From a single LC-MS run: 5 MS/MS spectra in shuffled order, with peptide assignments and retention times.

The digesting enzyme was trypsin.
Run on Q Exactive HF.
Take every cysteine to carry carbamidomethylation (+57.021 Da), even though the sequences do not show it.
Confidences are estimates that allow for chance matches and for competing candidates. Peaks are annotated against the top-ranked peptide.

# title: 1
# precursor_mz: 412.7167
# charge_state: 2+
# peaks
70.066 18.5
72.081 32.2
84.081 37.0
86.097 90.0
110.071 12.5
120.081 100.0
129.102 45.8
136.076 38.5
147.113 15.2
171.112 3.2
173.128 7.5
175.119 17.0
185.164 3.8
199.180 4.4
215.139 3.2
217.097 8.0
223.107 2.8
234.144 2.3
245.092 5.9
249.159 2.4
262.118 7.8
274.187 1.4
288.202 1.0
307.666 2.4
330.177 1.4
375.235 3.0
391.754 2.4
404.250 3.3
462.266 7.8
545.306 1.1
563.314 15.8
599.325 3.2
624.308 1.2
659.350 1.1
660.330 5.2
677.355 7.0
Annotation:
- 175.12: y1
- 274.19: y2
- 375.24: y3
- 462.27: y4
- 563.31: y5
- 677.36: y6
- 262.12: b2
- 545.31: y5-18
- 659.35: y6-18
- 660.33: y6-17
- 330.18: y6-18^2+
- 245.09: b2-17
- 72.08: imm V
- 120.08: imm F
Likeliest peptide: FNTSTVR, 0.99
RT: 15.4 min

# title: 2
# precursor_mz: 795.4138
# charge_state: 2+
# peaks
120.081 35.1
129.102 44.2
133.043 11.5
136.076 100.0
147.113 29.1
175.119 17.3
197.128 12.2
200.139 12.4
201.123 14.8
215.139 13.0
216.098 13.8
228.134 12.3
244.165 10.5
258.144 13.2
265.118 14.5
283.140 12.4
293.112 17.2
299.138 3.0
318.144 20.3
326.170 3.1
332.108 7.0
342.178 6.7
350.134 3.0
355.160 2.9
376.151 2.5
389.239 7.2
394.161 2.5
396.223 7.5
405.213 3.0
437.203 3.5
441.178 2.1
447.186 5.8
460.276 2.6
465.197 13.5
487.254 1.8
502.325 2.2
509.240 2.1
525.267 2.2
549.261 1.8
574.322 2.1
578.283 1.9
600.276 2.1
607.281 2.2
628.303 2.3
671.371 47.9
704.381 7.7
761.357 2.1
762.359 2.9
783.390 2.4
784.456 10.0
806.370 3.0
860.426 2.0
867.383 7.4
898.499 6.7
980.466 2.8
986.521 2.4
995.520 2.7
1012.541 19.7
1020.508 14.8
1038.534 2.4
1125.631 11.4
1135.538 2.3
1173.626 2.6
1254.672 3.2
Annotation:
- 147.11: y1
- 389.24: y3
- 460.28: y4
- 574.32: y5
- 671.37: y6
- 784.46: y7
- 898.50: y8
- 1012.54: y9
- 1125.63: y10
- 1254.67: y11
- 465.20: b4
- 578.28: b5
- 806.37: b7
- 129.10: y1-18
- 258.14: y2-18
- 995.52: y9-17
- 318.14: b3-18
- 447.19: b4-18
- 437.20: a4
- 200.14: int(IN-28)
- 228.13: int(IN)
- 265.12: int(TY)
- 283.14: int(PNA)
- 293.11: int(YE)
- 342.18: int(INN)
- 376.15: int(TYE-18)
- 394.16: int(TYE)
- 396.22: int(LPNA)
- 525.27: int(PNAIE)
- 136.08: imm Y
Likeliest peptide: ATYEINNLPNAIEK, 0.99
RT: 42.9 min

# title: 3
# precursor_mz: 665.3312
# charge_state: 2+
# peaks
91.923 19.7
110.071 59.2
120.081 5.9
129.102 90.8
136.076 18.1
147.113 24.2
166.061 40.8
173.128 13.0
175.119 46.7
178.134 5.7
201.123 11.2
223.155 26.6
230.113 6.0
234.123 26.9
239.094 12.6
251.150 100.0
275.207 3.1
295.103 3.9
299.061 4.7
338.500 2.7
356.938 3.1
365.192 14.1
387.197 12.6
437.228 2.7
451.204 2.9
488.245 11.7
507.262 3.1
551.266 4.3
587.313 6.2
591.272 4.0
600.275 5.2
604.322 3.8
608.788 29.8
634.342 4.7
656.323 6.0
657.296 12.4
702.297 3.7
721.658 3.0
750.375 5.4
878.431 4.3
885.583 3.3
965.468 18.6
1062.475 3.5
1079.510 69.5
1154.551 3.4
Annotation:
- 175.12: y1
- 387.20: y3
- 488.25: y4
- 587.31: y5
- 750.38: y6
- 878.43: y7
- 965.47: y8
- 1079.51: y9
- 608.79: y10^2+
- 251.15: b2
- 365.19: b3
- 1062.48: y9-17
- 600.28: y10-17^2+
- 223.16: a2
- 656.32: parent-18^2+
- 173.13: int(VT-28)
- 201.12: int(VT)
- 110.07: imm H
- 136.08: imm Y
Likeliest peptide: LHNSQYVTPDR, 0.99
RT: 14.7 min

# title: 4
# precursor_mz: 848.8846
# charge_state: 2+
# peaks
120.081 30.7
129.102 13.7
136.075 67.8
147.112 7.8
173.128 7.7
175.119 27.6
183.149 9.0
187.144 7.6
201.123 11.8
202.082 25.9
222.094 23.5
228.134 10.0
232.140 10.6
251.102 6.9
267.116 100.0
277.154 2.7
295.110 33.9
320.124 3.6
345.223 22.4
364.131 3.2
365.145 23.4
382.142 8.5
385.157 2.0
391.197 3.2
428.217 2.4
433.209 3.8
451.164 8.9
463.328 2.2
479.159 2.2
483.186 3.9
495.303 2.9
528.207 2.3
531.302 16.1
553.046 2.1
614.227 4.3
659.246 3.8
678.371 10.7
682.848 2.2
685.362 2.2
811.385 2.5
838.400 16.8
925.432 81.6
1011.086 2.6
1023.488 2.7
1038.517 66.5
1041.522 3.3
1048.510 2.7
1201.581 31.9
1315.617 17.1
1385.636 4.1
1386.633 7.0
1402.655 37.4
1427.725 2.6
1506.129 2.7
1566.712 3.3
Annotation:
- 175.12: y1
- 345.22: y3
- 531.30: y4
- 678.37: y5
- 838.40: y6
- 925.43: y7
- 1038.52: y8
- 1201.58: y9
- 1315.62: y10
- 1402.66: y11
- 295.11: b2
- 382.14: b3
- 659.25: b5
- 1385.64: y11-17
- 364.13: b3-18
- 479.16: b4-17
- 267.12: a2
- 173.13: int(LS-28)
- 201.12: int(LS)
- 202.08: int(SN)
- 251.10: int(YS)
- 277.15: int(YL)
- 365.15: int(YSN)
- 391.20: int(NYL)
- 528.21: int(YSNY)
- 120.08: imm F
- 136.08: imm Y
- 1386.63: y11-17 13C
Likeliest peptide: MYSNYLSCFWGLR, 0.99
RT: 76.3 min

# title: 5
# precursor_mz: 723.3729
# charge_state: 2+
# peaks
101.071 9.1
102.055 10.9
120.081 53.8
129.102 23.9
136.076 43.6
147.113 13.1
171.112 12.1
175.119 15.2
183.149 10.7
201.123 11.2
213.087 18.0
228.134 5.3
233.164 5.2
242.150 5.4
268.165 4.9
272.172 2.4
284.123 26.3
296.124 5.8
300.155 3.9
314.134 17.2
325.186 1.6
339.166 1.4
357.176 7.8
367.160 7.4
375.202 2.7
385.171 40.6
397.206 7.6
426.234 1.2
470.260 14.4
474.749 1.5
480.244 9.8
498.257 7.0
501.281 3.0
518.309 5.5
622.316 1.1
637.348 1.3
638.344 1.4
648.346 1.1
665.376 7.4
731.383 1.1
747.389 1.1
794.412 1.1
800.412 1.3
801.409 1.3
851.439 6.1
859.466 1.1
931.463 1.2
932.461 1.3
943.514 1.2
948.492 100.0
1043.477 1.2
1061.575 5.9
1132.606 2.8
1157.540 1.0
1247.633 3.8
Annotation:
- 175.12: y1
- 518.31: y4
- 665.38: y5
- 794.41: y6
- 851.44: y7
- 948.49: y8
- 474.75: y8^2+
- 1061.58: y9
- 1132.61: y10
- 1247.63: y11
- 314.13: b3
- 385.17: b4
- 498.26: b5
- 501.28: y4-17
- 648.35: y5-17
- 931.46: y8-17
- 296.12: b3-18
- 367.16: b4-18
- 480.24: b5-18
- 171.11: a2
- 357.18: a4
- 470.26: a5
- 213.09: int(PD)
- 268.17: int(LPG)
- 284.12: int(PDA)
- 300.16: int(DAL)
- 397.21: int(PDAL)
- 102.06: imm E
- 120.08: imm F
- 932.46: y8-17 13C
Likeliest peptide: TPDALPGEFPFVR, 0.99
RT: 62.8 min